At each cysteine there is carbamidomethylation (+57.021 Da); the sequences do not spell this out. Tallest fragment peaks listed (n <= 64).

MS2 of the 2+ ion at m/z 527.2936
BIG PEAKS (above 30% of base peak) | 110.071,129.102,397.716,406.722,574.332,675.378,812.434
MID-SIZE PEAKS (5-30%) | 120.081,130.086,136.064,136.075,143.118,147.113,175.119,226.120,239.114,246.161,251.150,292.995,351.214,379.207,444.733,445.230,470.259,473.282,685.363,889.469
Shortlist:
#1 AGIHTTLNAR, probability 99%
Mods: none
Elemental formula: C44H76N16O14
Theoretical neutral mass: 1052.5727 Da
Precursor error: -0.0 ppm
Bonds covered: 5 of 9
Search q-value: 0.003
Order not fixed by the main ion series: A1-I3, L7-A9
Labelled peaks: 110.071 Imm-H, 675.378 y6, 397.716 y7-H2O 2+, 406.722 y7 2+, 574.332 y5, 812.434 y7, 175.119 y1, 239.114 internal HT, 351.214 a4, 251.150 internal IH, 473.282 y4, 379.207 b4

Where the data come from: The sample: organism: Plasmodium falciparum. Proteins were digested with trypsin. Ions fragmented via HCD.